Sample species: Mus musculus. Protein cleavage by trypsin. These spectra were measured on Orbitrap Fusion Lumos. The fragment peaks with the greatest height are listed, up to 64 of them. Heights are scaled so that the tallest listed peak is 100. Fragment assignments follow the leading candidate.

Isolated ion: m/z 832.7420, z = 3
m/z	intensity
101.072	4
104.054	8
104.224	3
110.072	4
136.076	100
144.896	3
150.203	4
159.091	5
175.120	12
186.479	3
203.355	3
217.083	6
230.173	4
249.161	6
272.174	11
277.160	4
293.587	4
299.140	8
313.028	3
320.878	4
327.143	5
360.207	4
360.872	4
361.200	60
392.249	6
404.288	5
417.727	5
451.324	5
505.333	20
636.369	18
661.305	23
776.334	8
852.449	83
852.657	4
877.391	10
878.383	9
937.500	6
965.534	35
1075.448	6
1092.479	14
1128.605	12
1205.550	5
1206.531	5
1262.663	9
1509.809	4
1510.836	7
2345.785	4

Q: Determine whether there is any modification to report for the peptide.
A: Yes. Reportable: a TMTpro tag on the N-terminus.

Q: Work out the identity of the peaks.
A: y1 at 175.120; y2 at 361.200; y6 at 661.305; y7 at 776.334; y8 at 877.391; y10 at 1092.479; y11 at 1205.550; b1 at 392.249; b2 at 505.333; b3 at 636.369; b5 at 852.449; b6 at 965.534; b7 at 1128.605; y10-NH3 at 1075.448; int(TD) at 217.083; imm(Q) at 101.072; imm(M) at 104.054; imm(Y) at 136.076; imm(W) at 159.091

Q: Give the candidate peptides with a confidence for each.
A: (+304.21)-SIMTDLYYLSQTDGAGDWR [99%]